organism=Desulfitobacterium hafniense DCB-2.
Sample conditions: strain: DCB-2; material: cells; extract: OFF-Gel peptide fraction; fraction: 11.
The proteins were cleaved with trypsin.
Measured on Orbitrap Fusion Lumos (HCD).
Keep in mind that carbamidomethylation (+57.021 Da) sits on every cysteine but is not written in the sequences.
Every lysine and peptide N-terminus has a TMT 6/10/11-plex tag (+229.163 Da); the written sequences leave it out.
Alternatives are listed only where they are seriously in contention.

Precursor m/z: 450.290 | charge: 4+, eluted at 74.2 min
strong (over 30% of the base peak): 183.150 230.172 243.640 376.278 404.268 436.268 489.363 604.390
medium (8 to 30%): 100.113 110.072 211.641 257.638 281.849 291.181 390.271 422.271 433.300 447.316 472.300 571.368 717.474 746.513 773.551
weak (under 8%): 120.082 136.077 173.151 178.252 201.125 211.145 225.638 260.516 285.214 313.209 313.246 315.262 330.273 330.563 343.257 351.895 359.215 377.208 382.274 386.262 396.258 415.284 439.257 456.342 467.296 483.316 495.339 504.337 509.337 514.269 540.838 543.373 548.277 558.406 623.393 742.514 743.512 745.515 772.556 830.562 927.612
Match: M[+15.9949]HKPILDLK
How sure: confident
Calculated monoisotopic mass: 1797.1155 Da
Explained intensity: 44%
Backbone bonds with an ion: 8 of 8
From protein: ABC transporter related (Dhaf_0275, B8G0S4)
Residues: 209-217
Organism: Desulfitobacterium hafniense
Measured neutral mass: 1797.131 Da
Cleavage: one end was not made by the enzyme
Order not fixed by the main ion series: none
Assigned peaks:
m/z 110.072: immonium H
m/z 230.172: intact tag
m/z 257.638: b2++
m/z 291.181: b3+++
m/z 376.278: y1
m/z 377.208: b1
m/z 436.268: b3++
m/z 439.257: internal PILD
m/z 489.363: y2
m/z 514.269: b2
m/z 604.390: y3
m/z 717.474: y4
m/z 830.562: y5
m/z 927.612: y6